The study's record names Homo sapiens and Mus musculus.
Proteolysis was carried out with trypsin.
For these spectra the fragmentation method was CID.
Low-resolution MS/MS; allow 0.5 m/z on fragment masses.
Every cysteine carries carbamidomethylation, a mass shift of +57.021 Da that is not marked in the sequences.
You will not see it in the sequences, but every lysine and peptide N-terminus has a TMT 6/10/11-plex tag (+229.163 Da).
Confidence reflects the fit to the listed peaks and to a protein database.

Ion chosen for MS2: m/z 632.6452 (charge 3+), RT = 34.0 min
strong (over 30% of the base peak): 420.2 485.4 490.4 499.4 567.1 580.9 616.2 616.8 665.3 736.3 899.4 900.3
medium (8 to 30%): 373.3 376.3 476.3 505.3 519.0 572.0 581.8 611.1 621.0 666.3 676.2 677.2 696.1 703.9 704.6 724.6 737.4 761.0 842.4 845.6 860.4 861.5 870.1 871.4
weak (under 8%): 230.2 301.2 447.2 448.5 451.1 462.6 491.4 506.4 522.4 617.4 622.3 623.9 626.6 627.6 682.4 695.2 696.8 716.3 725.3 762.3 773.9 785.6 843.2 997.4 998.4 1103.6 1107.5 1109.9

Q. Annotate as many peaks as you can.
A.
- y1 +K, 376.3
- y2 +E, 505.3
- y3 +C, 665.3
- y4 +A, 736.3
- y5 +Y, 899.4
- y6 2+ +H, 519.0
- y8 2+ +PS, 611.1
- y9 2+ +W, 703.9
- b3 +MEW, 676.2
- b5 +PS, 860.4
- b6 +H, 997.4
- b6 2+, 499.4
- b7 2+ +Y, 580.9
- b8 2+ +A, 616.2
- b9 2+ +C, 696.1
- b10 2+ +E, 761.0
- b5-H2O, 842.4
- b7-H2O 2+, 572.0
- y2 iso1, 506.4
- y3 iso1, 666.3
- b3 iso1, 677.2
- y4 iso1, 737.4
- b5-H2O iso1, 843.2

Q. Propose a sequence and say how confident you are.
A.
1. MEWPSHYACEK, probability 99%

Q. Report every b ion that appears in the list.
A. b3, b5, b6, b7, b8, b9 and b10.

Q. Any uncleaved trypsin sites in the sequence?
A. None were missed.

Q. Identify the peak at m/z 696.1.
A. That peak, m/z 696.1, is b9 2+: the first 9 residues (MEWPSHYAC), charge 2+.

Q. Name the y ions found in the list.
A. y1, y2, y3, y4, y5, y6, y8 and y9.